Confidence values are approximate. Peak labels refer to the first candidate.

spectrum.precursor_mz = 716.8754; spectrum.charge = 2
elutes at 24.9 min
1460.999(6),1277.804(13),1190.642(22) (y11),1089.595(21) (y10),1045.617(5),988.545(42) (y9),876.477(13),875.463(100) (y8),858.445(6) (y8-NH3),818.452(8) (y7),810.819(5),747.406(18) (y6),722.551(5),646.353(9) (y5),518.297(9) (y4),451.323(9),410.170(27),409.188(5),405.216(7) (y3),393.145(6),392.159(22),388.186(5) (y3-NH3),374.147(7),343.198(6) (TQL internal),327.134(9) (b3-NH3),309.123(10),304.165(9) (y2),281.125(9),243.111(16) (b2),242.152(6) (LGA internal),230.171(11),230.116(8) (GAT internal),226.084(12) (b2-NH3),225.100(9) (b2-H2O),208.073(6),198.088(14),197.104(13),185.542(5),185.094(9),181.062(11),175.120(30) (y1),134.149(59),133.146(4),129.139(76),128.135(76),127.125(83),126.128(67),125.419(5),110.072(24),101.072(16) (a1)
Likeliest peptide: QNTTLGATQLTER
ID confidence: 0.99
Mods: none; Molecular formula: C58H101N19O23; Precursor error: +3.1 ppm; Matched intensity: 38%; Bonds covered: 11 of 12; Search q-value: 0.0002; Taxon: Mus musculus

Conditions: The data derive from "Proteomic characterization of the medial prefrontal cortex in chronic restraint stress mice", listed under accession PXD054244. The sample was taken from Mus musculus. Experimental condition: material: medial prefrontal cortex. Cleaved with trypsin. Mass spectrometer used: Orbitrap Fusion Lumos.